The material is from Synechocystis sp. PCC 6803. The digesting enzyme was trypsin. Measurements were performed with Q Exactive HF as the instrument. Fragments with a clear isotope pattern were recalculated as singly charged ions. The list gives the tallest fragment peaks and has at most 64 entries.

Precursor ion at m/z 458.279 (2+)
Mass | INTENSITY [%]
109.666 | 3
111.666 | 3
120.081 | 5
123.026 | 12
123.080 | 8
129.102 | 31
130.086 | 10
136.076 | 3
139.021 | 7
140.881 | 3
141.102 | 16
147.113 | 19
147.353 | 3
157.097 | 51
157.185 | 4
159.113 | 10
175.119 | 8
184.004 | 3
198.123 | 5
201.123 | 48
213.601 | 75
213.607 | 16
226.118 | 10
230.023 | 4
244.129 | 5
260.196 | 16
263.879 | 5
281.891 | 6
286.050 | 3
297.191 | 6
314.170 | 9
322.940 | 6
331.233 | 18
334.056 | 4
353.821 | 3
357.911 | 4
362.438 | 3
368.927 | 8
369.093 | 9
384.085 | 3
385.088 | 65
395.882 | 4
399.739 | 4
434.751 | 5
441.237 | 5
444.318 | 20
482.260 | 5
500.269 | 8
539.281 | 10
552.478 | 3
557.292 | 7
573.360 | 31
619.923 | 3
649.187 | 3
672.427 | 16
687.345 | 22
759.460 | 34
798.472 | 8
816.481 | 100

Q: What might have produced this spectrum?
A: VGSVEIALK (prob. 99%)

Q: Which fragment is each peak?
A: {"y1 +K": 147.113, "y2 +L": 260.196, "y3 +A": 331.233, "y4 +I": 444.318, "y5 +E": 573.360, "y6 +V": 672.427, "y7 +S": 759.460, "y8 +G": 816.481, "b2 +VG": 157.097, "b3 +S": 244.129, "y1-NH3": 130.086, "y8-H2O": 798.472, "y8-H2O++": 399.739, "b3-H2O": 226.118, "a2": 129.102, "int EIA": 314.170}

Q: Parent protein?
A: Bifunctional purine biosynthesis protein PurH (purH, P74741), residues 436 to 444.

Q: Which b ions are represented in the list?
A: b2 and b3.

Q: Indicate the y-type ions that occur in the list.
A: y1, y2, y3, y4, y5, y6, y7 and y8.